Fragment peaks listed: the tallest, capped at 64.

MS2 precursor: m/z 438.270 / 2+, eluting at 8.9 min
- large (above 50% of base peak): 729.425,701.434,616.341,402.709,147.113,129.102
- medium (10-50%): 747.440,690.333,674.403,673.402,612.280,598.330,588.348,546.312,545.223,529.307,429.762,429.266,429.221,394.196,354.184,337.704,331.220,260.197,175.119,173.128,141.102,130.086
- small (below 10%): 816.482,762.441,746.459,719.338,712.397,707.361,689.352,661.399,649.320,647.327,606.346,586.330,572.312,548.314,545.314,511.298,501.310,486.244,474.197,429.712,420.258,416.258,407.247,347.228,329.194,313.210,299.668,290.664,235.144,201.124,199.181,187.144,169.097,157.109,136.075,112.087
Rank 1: RLTGTSLK 0.99
Modifications: none | Elemental formula: C37H70N12O12 | Calculated mass: 874.5236 Da | Matched intensity: 52% | Cleavages seen: 4 of 7 | Source protein: Small ribosomal subunit protein bS18 (rpsR, F0RHN6) | Stretches of unproven order: R1-L2, T3-T5
Annotation:
112.087 R-NH3 immonium
129.102 y1-H2O
130.086 y1-NH3
147.113 y1
260.197 y2
299.668 b6-H2O++
347.228 y3
429.266 parent-H2O++
501.310 a5
511.298 b5-H2O
529.307 b5
588.348 a6
598.330 b6-H2O
606.346 y6
616.341 b6
701.434 a7
712.397 b7-NH3
729.425 b7

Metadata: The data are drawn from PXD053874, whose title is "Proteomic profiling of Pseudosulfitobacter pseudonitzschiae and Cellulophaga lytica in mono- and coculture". The study's record names Cellulophaga lytica and Pseudosulfitobacter pseudonitzschiae. The study examines how coculture on agar affects the proteomes of the marine bacteria Pseudosulfitobacter pseudonitzschiae SW and Cellulophaga lytica PlyA2, which interact through microbial hitchhiking. Monocultures of each strain and cocultures were grown on rich marine agar, with four biological replicate plates per condition, and analysed by label-free shotgun proteomics. Experimental condition: material: cells from agar colonies; medium: RMAR agar (1.2% agar). Proteolysis was carried out with trypsin. How were the spectra acquired? On Orbitrap Exploris 480, using HCD.